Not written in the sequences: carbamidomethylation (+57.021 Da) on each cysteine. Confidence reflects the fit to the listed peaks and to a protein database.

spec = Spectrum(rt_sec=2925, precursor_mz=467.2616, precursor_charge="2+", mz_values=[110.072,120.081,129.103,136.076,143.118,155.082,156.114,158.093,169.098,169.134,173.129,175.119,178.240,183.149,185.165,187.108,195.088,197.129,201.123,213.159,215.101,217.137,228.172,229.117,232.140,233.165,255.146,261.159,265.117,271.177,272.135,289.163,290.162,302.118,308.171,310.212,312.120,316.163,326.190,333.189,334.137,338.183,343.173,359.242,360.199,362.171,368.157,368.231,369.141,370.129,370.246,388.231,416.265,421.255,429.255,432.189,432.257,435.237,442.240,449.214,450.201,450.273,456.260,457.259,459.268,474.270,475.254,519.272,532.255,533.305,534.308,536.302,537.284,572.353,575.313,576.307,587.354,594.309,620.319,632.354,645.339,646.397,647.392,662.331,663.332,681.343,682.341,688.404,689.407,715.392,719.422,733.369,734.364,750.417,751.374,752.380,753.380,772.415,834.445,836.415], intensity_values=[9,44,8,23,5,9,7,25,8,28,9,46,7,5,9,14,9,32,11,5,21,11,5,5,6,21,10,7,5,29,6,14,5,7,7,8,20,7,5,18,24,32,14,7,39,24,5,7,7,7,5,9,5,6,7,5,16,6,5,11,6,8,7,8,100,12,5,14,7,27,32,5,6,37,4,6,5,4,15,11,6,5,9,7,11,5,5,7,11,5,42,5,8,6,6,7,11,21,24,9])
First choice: VDFIVAGGR, 99%
Molecular formula: C42H68N12O12
Monoisotopic mass: 932.5080 Da
Mass error: +0.7 ppm
Bond coverage: 8 of 8
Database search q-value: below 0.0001
Neutral mass: 932.509 Da
Assignments: 459.27 (y5) | 175.12 (y1) | 120.08 (imm F) | 719.42 (y7) | 360.20 (y4) | 572.35 (y6) | 158.09 (y1-NH3) | 362.17 (b3) | 834.45 (y8) | 215.10 (b2) | 289.16 (y3) | 343.17 (y4-NH3) | 187.11 (a2) | 232.14 (y2) | 272.14 (y3-NH3) | 475.25 (b4) | 442.24 (y5-NH3)
Looks chimeric with: HGLIDGSALTVTGR/3 at m/z 466.26, with 195.09 (b2) | 308.17 (b3) | 333.19 (y3) | 421.26 (b4) | 432.26 (y4) | 533.31 (y5) | 751.37 (b8)

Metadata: The sample was taken from Moorella thermoacetica ATCC 39073. The sample: strain: ATCC 39073. Protease: trypsin. The instrument was Orbitrap Fusion Lumos, and the fragmentation method was HCD.